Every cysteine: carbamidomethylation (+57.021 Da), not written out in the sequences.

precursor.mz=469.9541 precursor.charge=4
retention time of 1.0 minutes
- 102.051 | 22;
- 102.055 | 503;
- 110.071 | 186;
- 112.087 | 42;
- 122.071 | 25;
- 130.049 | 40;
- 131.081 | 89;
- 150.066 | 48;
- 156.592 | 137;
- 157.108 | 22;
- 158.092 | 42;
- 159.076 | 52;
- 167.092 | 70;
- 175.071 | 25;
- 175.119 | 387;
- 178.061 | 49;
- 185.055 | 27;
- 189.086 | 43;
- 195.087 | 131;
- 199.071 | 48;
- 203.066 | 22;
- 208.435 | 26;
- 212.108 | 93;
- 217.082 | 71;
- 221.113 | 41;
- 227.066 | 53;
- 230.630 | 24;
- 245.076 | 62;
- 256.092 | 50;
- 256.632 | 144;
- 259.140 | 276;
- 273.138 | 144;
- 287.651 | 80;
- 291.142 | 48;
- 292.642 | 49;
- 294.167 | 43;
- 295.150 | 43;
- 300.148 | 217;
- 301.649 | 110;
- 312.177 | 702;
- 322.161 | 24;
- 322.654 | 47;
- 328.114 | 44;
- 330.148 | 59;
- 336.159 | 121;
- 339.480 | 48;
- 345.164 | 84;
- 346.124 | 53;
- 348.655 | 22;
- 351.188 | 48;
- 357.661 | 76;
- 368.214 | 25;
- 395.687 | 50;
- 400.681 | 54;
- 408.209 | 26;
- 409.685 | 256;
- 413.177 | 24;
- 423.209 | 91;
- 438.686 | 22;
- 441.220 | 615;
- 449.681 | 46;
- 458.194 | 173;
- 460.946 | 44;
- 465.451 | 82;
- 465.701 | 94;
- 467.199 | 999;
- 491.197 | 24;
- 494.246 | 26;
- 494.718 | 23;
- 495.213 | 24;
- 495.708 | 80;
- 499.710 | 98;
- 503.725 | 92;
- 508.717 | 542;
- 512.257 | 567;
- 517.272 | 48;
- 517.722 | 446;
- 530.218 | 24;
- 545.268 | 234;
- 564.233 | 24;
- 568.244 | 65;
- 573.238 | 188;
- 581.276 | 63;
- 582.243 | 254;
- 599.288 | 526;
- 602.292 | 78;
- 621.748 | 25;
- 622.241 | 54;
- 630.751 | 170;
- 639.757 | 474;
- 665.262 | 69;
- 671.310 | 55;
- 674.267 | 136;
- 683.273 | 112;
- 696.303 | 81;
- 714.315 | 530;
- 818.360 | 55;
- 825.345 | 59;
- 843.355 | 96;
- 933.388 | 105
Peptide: GHRGHGSEDTEDSAEHR
Probability: 99%
Mods: none; Calculated monoisotopic mass: 1875.7844 Da; Precursor mass error: +1.5 ppm; Share of listed intensity explained: 88%; From protein: Sarcoplasmic reticulum histidine-rich calcium-binding protein (HRC, P23327); Organism: Homo sapiens; Observed mass: 1875.787 Da
Explained peaks:
175.119 → y1 +R
312.177 → y2 +H
156.592 → y2++
441.220 → y3 +E
221.113 → y3++
512.257 → y4 +A
256.632 → y4++
599.288 → y5 +S
300.148 → y5++
714.315 → y6 +D
357.661 → y6++
843.355 → y7 +E
530.218 → y9++ +DT
195.087 → b2 +GH
351.188 → b3 +R
408.209 → b4 +G
545.268 → b5 +H
273.138 → b5++
602.292 → b6 +G
301.649 → b6++
345.164 → b7++ +S
818.360 → b8 +E
409.685 → b8++
933.388 → b9 +D
467.199 → b9++
517.722 → b10++ +T
582.243 → b11++ +E
639.757 → b12++ +D
683.273 → b13++ +S
157.108 → y1-H2O
158.092 → y1-NH3
294.167 → y2-H2O
295.150 → y2-NH3
423.209 → y3-H2O
212.108 → y3-H2O++
494.246 → y4-H2O
581.276 → y5-H2O
291.142 → y5-H2O++
696.303 → y6-H2O
348.655 → y6-H2O++
825.345 → y7-H2O
413.177 → y7-H2O++
292.642 → b6-H2O++
671.310 → b7-H2O
336.159 → b7-H2O++
400.681 → b8-H2O++
458.194 → b9-H2O++
508.717 → b10-H2O++
573.238 → b11-H2O++
630.751 → b12-H2O++
674.267 → b13-H2O++
167.092 → a2
517.272 → a5
465.451 → parent-H2O++++
131.081 → internal SA-CO
159.076 → internal SA
175.071 → internal DS-CO
185.055 → internal DS-H2O
189.086 → internal SE-CO
199.071 → internal SE-H2O
203.066 → internal DS
217.082 → internal SE
227.066 → internal ED-H2O
245.076 → internal ED
328.114 → internal EDT-H2O
346.124 → internal EDT
102.055 → Imm-E
110.071 → Imm-H
112.087 → Imm-R-NH3
465.701 → parent-H2O++++ M+1

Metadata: The sample under study is from Homo sapiens. Sample conditions: material: right atrium biopsy; clinical group: mitral valve regurgitation; fraction: 4. The proteins underwent trypsin digestion. The peptide ions were fragmented by HCD; the mass spectrometer was Q Exactive.